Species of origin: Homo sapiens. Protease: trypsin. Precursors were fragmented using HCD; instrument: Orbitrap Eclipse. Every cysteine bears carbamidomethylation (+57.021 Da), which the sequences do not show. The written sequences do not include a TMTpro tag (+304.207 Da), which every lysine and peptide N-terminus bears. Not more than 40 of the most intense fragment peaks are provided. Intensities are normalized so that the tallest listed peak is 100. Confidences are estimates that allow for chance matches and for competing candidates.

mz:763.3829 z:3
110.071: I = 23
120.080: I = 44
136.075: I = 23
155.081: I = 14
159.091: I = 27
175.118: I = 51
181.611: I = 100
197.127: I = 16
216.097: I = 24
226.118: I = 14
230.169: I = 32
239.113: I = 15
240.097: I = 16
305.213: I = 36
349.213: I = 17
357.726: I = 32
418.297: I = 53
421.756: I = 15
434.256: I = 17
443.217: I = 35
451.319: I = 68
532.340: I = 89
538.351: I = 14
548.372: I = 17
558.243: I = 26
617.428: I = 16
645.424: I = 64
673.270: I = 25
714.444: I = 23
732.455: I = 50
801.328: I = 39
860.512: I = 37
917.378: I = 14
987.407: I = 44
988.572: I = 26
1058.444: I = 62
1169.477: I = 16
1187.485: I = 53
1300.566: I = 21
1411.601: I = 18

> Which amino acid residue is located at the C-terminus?
R (arginine).

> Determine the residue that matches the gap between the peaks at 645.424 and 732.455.
The difference is 87.031, which corresponds to serine (S), residue mass 87.032.

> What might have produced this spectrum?
- LNLSQQLEAWQDDMHR, probability 99%

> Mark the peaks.
175.118 y1 | 443.217 y3 | 558.243 y4 | 673.270 y5 | 801.328 y6 | 987.407 y7 | 1058.444 y8 | 1187.485 y9 | 1300.566 y10 | 418.297 b1 | 532.340 b2 | 645.424 b3 | 732.455 b4 | 860.512 b5 | 988.572 b6 | 1169.477 y9-H2O | 1411.601 y11-NH3 | 714.444 b4-H2O | 617.428 a3 | 216.097 int. SQ | 110.071 imm(H) | 159.091 imm(W) | 305.213 cleaved tag

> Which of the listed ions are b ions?
b1, b2, b3, b4, b5 and b6.

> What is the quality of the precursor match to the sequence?
The m/z should be 763.3853 in theory, so the error is -3.1 ppm.